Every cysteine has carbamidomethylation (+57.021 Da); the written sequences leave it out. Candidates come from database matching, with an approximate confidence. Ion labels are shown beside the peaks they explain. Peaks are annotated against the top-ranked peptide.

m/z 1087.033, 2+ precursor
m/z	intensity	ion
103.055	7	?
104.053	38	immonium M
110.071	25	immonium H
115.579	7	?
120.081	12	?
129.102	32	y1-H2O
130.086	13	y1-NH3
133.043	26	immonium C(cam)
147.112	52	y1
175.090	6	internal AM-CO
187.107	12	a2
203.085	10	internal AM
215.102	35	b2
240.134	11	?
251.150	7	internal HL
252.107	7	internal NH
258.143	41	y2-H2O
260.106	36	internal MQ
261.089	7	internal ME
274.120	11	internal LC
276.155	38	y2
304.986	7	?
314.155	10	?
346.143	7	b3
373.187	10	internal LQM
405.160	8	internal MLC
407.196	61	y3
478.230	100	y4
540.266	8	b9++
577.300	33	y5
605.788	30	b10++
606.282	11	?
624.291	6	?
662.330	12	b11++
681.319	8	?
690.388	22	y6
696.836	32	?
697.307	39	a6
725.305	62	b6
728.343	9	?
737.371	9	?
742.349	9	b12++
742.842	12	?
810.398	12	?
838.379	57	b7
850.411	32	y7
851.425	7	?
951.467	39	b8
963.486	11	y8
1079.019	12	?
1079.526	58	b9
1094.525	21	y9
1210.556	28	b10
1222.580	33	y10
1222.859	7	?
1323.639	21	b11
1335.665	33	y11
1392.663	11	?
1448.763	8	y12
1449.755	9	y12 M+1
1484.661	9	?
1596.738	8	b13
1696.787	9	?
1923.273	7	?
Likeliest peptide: DVMQNHLLQMLCLVAMEK
Confidence: 0.99
Mods: only the fixed ones
Bonds covered: 14 of 17
Species: Homo sapiens

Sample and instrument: Source organism: Homo sapiens. Sample details: run type: fraction series; strain: HCCLM3; material: cells; health: hepatocellular carcinoma; method: Q Exactive, data-dependent LC-MS/MS. Note that fragmentation was by HCD.